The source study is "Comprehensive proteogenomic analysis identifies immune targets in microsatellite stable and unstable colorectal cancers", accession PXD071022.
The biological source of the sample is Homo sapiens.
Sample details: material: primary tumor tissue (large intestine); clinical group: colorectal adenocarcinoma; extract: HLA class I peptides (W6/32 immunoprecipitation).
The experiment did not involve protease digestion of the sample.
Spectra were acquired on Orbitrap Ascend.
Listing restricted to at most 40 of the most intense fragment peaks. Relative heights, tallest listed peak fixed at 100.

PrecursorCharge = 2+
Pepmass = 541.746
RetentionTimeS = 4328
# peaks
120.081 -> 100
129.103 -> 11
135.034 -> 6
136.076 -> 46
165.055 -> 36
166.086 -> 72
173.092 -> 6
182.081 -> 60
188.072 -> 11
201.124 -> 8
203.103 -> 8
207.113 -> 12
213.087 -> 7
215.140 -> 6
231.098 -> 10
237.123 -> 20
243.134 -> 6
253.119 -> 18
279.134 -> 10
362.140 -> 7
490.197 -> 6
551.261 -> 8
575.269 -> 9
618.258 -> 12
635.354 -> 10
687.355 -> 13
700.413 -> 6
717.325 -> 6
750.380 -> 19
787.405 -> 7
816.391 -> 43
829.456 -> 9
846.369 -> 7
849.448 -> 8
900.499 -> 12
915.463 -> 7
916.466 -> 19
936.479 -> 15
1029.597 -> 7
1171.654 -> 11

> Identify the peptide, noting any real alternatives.
TEMQQVEAF (prob. 99%)

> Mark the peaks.
ion	m/z
imm. F	120.081
y1	166.086
a2	203.103
b2-H2O	213.087
b2	231.098
y2	237.123
b3	362.140
b4	490.197
b5	618.258
b6	717.325
b7	846.369

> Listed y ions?
y1 and y2.

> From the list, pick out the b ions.
b2, b3, b4, b5, b6 and b7.

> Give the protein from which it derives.
Macrophage-stimulating protein receptor (MST1R, Q04912), residues 1120 to 1128.